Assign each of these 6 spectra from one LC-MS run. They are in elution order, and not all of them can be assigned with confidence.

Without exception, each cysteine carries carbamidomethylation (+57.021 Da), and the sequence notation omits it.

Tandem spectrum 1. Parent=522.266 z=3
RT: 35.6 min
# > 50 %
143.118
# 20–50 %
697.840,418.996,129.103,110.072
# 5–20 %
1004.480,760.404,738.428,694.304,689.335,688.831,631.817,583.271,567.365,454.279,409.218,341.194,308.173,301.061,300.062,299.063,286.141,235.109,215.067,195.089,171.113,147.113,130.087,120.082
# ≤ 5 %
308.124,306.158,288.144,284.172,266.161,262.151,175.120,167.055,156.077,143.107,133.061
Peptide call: none found

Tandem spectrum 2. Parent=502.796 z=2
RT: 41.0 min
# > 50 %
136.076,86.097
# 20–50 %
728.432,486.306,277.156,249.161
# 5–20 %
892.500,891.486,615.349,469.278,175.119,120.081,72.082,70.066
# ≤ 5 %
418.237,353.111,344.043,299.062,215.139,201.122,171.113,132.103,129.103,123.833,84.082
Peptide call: IYLEPTLR - 65%; IYIEPTLR - 30%
Marked peaks (best match):
175.119: y1
486.306: y4
615.349: y5
728.432: y6
277.156: b2
469.278: y4-NH3
249.161: a2
215.139: int. TL
70.066: imm P
86.097: imm L/I
136.076: imm Y

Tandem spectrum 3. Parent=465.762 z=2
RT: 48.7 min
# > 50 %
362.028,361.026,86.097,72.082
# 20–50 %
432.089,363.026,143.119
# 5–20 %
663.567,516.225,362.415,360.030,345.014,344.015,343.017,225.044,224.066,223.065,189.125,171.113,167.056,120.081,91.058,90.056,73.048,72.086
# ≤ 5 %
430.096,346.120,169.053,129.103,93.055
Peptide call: AVGGACILVA - 65%
Marked peaks:
90.056: y1
189.125: y2
171.113: b2
516.225: b6
143.119: a2
346.120: int. GGAC
72.082: imm V
86.097: imm L/I

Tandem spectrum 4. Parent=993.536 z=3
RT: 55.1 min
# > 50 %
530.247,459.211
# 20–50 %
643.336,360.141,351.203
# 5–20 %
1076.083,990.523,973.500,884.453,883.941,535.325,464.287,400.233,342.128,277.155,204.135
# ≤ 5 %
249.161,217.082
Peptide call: unassigned

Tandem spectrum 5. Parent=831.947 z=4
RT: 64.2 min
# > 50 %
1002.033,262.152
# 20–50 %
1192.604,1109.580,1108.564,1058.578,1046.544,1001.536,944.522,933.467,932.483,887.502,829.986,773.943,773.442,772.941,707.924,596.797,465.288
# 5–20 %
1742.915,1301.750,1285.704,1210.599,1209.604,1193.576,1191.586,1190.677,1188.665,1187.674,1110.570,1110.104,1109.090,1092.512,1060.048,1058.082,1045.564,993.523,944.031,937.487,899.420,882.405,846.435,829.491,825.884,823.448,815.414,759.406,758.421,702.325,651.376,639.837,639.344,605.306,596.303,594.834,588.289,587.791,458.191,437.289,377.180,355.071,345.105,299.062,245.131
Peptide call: no peptide assigned

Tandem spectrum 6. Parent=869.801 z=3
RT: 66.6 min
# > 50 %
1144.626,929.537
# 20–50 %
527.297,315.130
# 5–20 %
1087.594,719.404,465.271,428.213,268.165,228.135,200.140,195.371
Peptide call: SGTISSGELQYLNIGGTPLGIETATK - 60%
Marked peaks:
719.404: y7
929.537: y9
465.271: y9++
1087.594: y11
1144.626: y12
428.213: b5-H2O
200.140: int. LN-CO
228.135: int. LN
268.165: int. PLG

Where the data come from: Sample: Dictyostelium discoideum. The study identifies the PripA-TbcrA complex acting as a Rab GAP cascade during macropinosome maturation in Dictyostelium. Proteins bound to PripA-GFP were pulled down with anti-GFP beads, separated by SDS-PAGE, and each lane was cut into three slices for LC-MS/MS. The protease here was trypsin. MS/MS on Q Exactive, fragmentation by HCD.